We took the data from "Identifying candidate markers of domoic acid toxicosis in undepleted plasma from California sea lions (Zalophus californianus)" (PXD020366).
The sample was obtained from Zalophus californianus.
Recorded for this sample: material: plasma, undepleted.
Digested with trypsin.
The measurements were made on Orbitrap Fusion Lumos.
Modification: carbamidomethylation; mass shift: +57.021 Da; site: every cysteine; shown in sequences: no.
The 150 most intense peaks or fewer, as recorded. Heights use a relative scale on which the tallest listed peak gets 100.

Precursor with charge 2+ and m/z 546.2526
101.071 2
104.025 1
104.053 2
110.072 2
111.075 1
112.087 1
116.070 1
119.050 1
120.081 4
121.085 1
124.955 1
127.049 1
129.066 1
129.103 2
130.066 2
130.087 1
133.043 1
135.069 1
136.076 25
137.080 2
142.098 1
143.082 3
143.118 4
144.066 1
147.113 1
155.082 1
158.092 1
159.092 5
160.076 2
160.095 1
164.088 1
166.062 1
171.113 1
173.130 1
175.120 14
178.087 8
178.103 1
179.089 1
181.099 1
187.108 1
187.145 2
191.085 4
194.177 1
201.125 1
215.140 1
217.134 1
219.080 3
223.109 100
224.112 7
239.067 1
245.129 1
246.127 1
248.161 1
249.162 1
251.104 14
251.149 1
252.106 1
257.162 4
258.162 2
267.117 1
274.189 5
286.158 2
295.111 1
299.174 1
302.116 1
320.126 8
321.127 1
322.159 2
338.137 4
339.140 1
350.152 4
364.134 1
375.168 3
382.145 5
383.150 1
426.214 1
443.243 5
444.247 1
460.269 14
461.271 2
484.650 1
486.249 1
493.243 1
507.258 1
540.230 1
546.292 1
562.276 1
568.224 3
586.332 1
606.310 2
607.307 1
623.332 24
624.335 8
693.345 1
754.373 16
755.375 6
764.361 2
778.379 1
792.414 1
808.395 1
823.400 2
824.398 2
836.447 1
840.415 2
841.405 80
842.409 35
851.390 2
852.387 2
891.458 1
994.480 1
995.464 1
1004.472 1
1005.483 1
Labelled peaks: 104.053 -> imm. M | 112.087 -> imm. R-NH3 | 136.076 -> imm. Y | 137.080 -> imm. Y isotope | 158.092 -> y1-NH3 | 159.092 -> imm. W | 160.095 -> imm. W isotope | 175.120 -> y1 | 191.085 -> int(MS-CO) | 219.080 -> int(MS) | 223.109 -> a2 | 224.112 -> a2 isotope | 251.104 -> b2 | 252.106 -> b2 isotope | 257.162 -> y2-NH3 | 258.162 -> int(WV-CO) | 267.117 -> int(YM-CO) | 274.189 -> y2 | 286.158 -> int(WV) | 295.111 -> int(YM) | 364.134 -> int(YMS-H2O) | 382.145 -> int(YMS) | 383.150 -> int(YMS) isotope | 443.243 -> y3-NH3 | 444.247 -> y3-NH3 isotope | 460.269 -> y3 | 461.271 -> y3 isotope | 568.224 -> int(YMSW) | 823.400 -> y6-H2O | 824.398 -> y6-H2O isotope | 841.405 -> y6 | 842.409 -> y6 isotope | 1004.472 -> y7 | 1005.483 -> y7 isotope
Possible identities:
  SYYMSWVR (95%)
Elemental formula: C51H70N12O13S
Theoretical neutral mass: 1090.4906 Da
Precursor error: +0.0 ppm
Share of listed intensity explained: 68%
Bonds covered: 5 of 7
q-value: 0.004
Residues whose order the peaks leave open: Y3-S5